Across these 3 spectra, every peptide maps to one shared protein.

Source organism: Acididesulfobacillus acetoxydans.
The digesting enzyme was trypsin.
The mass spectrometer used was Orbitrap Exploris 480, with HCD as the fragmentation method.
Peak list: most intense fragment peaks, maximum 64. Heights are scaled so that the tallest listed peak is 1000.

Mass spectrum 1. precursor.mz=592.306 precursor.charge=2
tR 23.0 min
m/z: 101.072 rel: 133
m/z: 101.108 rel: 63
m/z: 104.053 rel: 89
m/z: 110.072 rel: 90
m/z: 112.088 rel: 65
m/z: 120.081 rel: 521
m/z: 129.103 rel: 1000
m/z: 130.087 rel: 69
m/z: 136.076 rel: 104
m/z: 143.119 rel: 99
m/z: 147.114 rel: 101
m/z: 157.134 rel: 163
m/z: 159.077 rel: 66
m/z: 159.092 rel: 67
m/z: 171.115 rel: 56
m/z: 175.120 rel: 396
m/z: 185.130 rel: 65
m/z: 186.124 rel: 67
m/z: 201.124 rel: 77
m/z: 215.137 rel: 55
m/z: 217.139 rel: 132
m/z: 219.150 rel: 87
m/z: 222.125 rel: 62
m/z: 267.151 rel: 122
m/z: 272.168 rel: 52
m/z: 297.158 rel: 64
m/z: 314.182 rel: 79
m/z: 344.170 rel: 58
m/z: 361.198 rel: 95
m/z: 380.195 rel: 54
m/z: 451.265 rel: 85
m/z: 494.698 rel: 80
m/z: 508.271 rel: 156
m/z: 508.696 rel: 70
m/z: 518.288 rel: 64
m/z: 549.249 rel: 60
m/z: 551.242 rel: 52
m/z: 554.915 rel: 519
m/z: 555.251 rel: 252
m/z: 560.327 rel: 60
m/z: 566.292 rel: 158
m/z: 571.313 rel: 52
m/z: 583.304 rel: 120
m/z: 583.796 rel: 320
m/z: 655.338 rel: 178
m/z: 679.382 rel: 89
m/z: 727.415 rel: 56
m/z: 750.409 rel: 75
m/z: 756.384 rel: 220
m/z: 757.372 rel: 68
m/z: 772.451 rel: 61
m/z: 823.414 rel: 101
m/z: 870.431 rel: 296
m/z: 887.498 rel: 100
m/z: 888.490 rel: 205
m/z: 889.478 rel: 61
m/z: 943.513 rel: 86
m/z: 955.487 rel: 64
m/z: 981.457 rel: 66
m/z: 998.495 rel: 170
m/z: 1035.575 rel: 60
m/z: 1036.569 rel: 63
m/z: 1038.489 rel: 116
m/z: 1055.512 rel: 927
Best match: KGQNTFFWR, firm
Annotation:
m/z: 101.072 rel: 133 ann: imm(Q)
m/z: 101.108 rel: 63 ann: a1
m/z: 104.053 rel: 89 ann: ?
m/z: 110.072 rel: 90 ann: ?
m/z: 112.088 rel: 65 ann: imm(R-NH3)
m/z: 120.081 rel: 521 ann: imm(F)
m/z: 129.103 rel: 1000 ann: ?
m/z: 130.087 rel: 69 ann: ?
m/z: 136.076 rel: 104 ann: ?
m/z: 143.119 rel: 99 ann: ?
m/z: 147.114 rel: 101 ann: ?
m/z: 157.134 rel: 163 ann: ?
m/z: 159.077 rel: 66 ann: ?
m/z: 159.092 rel: 67 ann: imm(W)
m/z: 171.115 rel: 56 ann: ?
m/z: 175.120 rel: 396 ann: y1
m/z: 185.130 rel: 65 ann: ?
m/z: 186.124 rel: 67 ann: b2
m/z: 201.124 rel: 77 ann: ?
m/z: 215.137 rel: 55 ann: ?
m/z: 217.139 rel: 132 ann: ?
m/z: 219.150 rel: 87 ann: ?
m/z: 222.125 rel: 62 ann: ?
m/z: 267.151 rel: 122 ann: ?
m/z: 272.168 rel: 52 ann: ?
m/z: 297.158 rel: 64 ann: b3-NH3
m/z: 314.182 rel: 79 ann: b3
m/z: 344.170 rel: 58 ann: y2-NH3
m/z: 361.198 rel: 95 ann: y2
m/z: 380.195 rel: 54 ann: ?
m/z: 451.265 rel: 85 ann: ?
m/z: 494.698 rel: 80 ann: ?
m/z: 508.271 rel: 156 ann: y3
m/z: 508.696 rel: 70 ann: ?
m/z: 518.288 rel: 64 ann: ?
m/z: 549.249 rel: 60 ann: ?
m/z: 551.242 rel: 52 ann: ?
m/z: 554.915 rel: 519 ann: ?
m/z: 555.251 rel: 252 ann: ?
m/z: 560.327 rel: 60 ann: ?
m/z: 566.292 rel: 158 ann: ?
m/z: 571.313 rel: 52 ann: ?
m/z: 583.304 rel: 120 ann: prec-H2O^2
m/z: 583.796 rel: 320 ann: prec-NH3^2
m/z: 655.338 rel: 178 ann: y4
m/z: 679.382 rel: 89 ann: ?
m/z: 727.415 rel: 56 ann: ?
m/z: 750.409 rel: 75 ann: ?
m/z: 756.384 rel: 220 ann: y5
m/z: 757.372 rel: 68 ann: ?
m/z: 772.451 rel: 61 ann: ?
m/z: 823.414 rel: 101 ann: b7
m/z: 870.431 rel: 296 ann: y6
m/z: 887.498 rel: 100 ann: ?
m/z: 888.490 rel: 205 ann: ?
m/z: 889.478 rel: 61 ann: ?
m/z: 943.513 rel: 86 ann: ?
m/z: 955.487 rel: 64 ann: ?
m/z: 981.457 rel: 66 ann: y7-NH3
m/z: 998.495 rel: 170 ann: y7
m/z: 1035.575 rel: 60 ann: ?
m/z: 1036.569 rel: 63 ann: ?
m/z: 1038.489 rel: 116 ann: y8-NH3
m/z: 1055.512 rel: 927 ann: y8

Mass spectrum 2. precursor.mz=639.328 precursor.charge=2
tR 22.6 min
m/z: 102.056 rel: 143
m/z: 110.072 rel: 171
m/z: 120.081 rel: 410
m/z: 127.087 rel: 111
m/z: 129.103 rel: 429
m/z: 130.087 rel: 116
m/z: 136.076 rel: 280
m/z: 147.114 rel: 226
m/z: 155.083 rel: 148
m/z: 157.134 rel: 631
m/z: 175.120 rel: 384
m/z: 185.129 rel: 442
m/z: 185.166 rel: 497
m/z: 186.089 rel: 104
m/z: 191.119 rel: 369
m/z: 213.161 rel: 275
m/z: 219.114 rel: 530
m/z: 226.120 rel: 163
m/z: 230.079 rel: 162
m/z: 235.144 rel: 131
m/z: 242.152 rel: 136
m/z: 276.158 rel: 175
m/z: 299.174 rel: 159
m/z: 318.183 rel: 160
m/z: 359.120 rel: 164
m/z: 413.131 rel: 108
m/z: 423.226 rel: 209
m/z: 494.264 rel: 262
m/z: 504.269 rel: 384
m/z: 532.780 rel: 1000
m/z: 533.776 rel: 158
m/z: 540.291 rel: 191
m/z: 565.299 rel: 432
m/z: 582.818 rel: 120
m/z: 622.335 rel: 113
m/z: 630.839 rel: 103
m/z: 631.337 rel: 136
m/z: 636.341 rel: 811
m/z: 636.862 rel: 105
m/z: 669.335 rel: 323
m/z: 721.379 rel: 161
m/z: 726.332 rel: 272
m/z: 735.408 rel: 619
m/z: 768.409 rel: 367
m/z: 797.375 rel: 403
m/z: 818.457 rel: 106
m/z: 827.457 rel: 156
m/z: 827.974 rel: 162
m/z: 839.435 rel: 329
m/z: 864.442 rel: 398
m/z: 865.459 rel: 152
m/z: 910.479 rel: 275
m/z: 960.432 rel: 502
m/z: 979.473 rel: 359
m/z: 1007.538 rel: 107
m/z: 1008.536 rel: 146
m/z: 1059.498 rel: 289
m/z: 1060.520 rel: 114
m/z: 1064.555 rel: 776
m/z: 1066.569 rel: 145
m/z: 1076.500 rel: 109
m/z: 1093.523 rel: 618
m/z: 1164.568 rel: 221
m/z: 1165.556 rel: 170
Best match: LANDEVAAAFEK, firm
Annotation:
m/z: 102.056 rel: 143 ann: imm(E)
m/z: 110.072 rel: 171 ann: ?
m/z: 120.081 rel: 410 ann: imm(F)
m/z: 127.087 rel: 111 ann: ?
m/z: 129.103 rel: 429 ann: y1-H2O
m/z: 130.087 rel: 116 ann: y1-NH3
m/z: 136.076 rel: 280 ann: ?
m/z: 147.114 rel: 226 ann: y1
m/z: 155.083 rel: 148 ann: ?
m/z: 157.134 rel: 631 ann: a2
m/z: 175.120 rel: 384 ann: ?
m/z: 185.129 rel: 442 ann: b2
m/z: 185.166 rel: 497 ann: ?
m/z: 186.089 rel: 104 ann: ?
m/z: 191.119 rel: 369 ann: ?
m/z: 213.161 rel: 275 ann: ?
m/z: 219.114 rel: 530 ann: ?
m/z: 226.120 rel: 163 ann: ?
m/z: 230.079 rel: 162 ann: ?
m/z: 235.144 rel: 131 ann: ?
m/z: 242.152 rel: 136 ann: VAA internal
m/z: 276.158 rel: 175 ann: y2
m/z: 299.174 rel: 159 ann: b3
m/z: 318.183 rel: 160 ann: ?
m/z: 359.120 rel: 164 ann: NDE internal
m/z: 413.131 rel: 108 ann: ?
m/z: 423.226 rel: 209 ann: y3
m/z: 494.264 rel: 262 ann: y4
m/z: 504.269 rel: 384 ann: ?
m/z: 532.780 rel: 1000 ann: ?
m/z: 533.776 rel: 158 ann: ?
m/z: 540.291 rel: 191 ann: ?
m/z: 565.299 rel: 432 ann: y5
m/z: 582.818 rel: 120 ann: ?
m/z: 622.335 rel: 113 ann: ?
m/z: 630.839 rel: 103 ann: ?
m/z: 631.337 rel: 136 ann: ?
m/z: 636.341 rel: 811 ann: y6
m/z: 636.862 rel: 105 ann: ?
m/z: 669.335 rel: 323 ann: ?
m/z: 721.379 rel: 161 ann: ?
m/z: 726.332 rel: 272 ann: ?
m/z: 735.408 rel: 619 ann: y7
m/z: 768.409 rel: 367 ann: ?
m/z: 797.375 rel: 403 ann: ?
m/z: 818.457 rel: 106 ann: ?
m/z: 827.457 rel: 156 ann: ?
m/z: 827.974 rel: 162 ann: ?
m/z: 839.435 rel: 329 ann: ?
m/z: 864.442 rel: 398 ann: y8
m/z: 865.459 rel: 152 ann: ?
m/z: 910.479 rel: 275 ann: ?
m/z: 960.432 rel: 502 ann: ?
m/z: 979.473 rel: 359 ann: y9
m/z: 1007.538 rel: 107 ann: ?
m/z: 1008.536 rel: 146 ann: ?
m/z: 1059.498 rel: 289 ann: ?
m/z: 1060.520 rel: 114 ann: ?
m/z: 1064.555 rel: 776 ann: ?
m/z: 1066.569 rel: 145 ann: ?
m/z: 1076.500 rel: 109 ann: y10-NH3
m/z: 1093.523 rel: 618 ann: y10
m/z: 1164.568 rel: 221 ann: y11
m/z: 1165.556 rel: 170 ann: ?
Probably co-isolated: AFVYAYEESAK, charge 2, m/z 639.31; its peaks: b2 219.114, b3 318.183, y6 726.332, y7 797.375, y8 960.432

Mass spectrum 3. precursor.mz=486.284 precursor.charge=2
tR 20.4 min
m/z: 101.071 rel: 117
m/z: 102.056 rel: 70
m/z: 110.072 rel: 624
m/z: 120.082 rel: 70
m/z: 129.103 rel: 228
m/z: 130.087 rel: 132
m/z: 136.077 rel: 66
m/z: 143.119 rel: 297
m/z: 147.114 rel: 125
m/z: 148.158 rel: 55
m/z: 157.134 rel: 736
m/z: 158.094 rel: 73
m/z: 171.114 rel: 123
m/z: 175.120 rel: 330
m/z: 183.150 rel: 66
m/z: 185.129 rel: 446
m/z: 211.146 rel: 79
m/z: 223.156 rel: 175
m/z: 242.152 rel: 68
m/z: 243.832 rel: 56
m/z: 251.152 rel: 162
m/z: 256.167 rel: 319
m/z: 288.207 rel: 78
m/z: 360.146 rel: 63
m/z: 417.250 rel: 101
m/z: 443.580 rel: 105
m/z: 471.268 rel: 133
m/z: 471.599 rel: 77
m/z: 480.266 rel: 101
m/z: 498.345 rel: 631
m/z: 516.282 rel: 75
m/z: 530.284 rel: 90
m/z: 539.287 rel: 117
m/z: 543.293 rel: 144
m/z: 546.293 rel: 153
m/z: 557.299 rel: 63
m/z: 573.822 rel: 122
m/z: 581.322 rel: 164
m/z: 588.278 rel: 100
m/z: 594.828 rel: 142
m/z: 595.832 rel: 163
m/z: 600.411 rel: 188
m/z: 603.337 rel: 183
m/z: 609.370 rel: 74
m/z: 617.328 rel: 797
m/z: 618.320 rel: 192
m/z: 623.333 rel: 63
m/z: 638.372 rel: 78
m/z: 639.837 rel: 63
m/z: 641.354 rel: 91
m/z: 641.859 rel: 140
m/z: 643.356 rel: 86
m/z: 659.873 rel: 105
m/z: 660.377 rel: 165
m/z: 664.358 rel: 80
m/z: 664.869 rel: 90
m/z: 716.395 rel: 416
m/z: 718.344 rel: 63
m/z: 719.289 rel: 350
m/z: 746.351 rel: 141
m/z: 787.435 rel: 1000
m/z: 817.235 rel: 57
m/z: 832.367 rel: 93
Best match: ALAVAELER, firm
Annotation:
m/z: 101.071 rel: 117 ann: ?
m/z: 102.056 rel: 70 ann: imm(E)
m/z: 110.072 rel: 624 ann: ?
m/z: 120.082 rel: 70 ann: ?
m/z: 129.103 rel: 228 ann: ?
m/z: 130.087 rel: 132 ann: ?
m/z: 136.077 rel: 66 ann: ?
m/z: 143.119 rel: 297 ann: ?
m/z: 147.114 rel: 125 ann: ?
m/z: 148.158 rel: 55 ann: ?
m/z: 157.134 rel: 736 ann: a2
m/z: 158.094 rel: 73 ann: y1-NH3
m/z: 171.114 rel: 123 ann: ?
m/z: 175.120 rel: 330 ann: y1
m/z: 183.150 rel: 66 ann: ?
m/z: 185.129 rel: 446 ann: b2
m/z: 211.146 rel: 79 ann: ?
m/z: 223.156 rel: 175 ann: ?
m/z: 242.152 rel: 68 ann: AVA internal
m/z: 243.832 rel: 56 ann: ?
m/z: 251.152 rel: 162 ann: ?
m/z: 256.167 rel: 319 ann: b3
m/z: 288.207 rel: 78 ann: ?
m/z: 360.146 rel: 63 ann: ?
m/z: 417.250 rel: 101 ann: y3
m/z: 443.580 rel: 105 ann: ?
m/z: 471.268 rel: 133 ann: ?
m/z: 471.599 rel: 77 ann: ?
m/z: 480.266 rel: 101 ann: ?
m/z: 498.345 rel: 631 ann: ?
m/z: 516.282 rel: 75 ann: ?
m/z: 530.284 rel: 90 ann: ?
m/z: 539.287 rel: 117 ann: ?
m/z: 543.293 rel: 144 ann: ?
m/z: 546.293 rel: 153 ann: y4
m/z: 557.299 rel: 63 ann: ?
m/z: 573.822 rel: 122 ann: ?
m/z: 581.322 rel: 164 ann: ?
m/z: 588.278 rel: 100 ann: ?
m/z: 594.828 rel: 142 ann: ?
m/z: 595.832 rel: 163 ann: ?
m/z: 600.411 rel: 188 ann: ?
m/z: 603.337 rel: 183 ann: ?
m/z: 609.370 rel: 74 ann: ?
m/z: 617.328 rel: 797 ann: y5
m/z: 618.320 rel: 192 ann: ?
m/z: 623.333 rel: 63 ann: ?
m/z: 638.372 rel: 78 ann: ?
m/z: 639.837 rel: 63 ann: ?
m/z: 641.354 rel: 91 ann: ?
m/z: 641.859 rel: 140 ann: ?
m/z: 643.356 rel: 86 ann: ?
m/z: 659.873 rel: 105 ann: ?
m/z: 660.377 rel: 165 ann: ?
m/z: 664.358 rel: 80 ann: ?
m/z: 664.869 rel: 90 ann: ?
m/z: 716.395 rel: 416 ann: y6
m/z: 718.344 rel: 63 ann: ?
m/z: 719.289 rel: 350 ann: ?
m/z: 746.351 rel: 141 ann: ?
m/z: 787.435 rel: 1000 ann: y7
m/z: 817.235 rel: 57 ann: ?
m/z: 832.367 rel: 93 ann: ?

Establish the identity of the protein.
DNA helicase-like protein (DEACI_0032, A0A8S0WR66).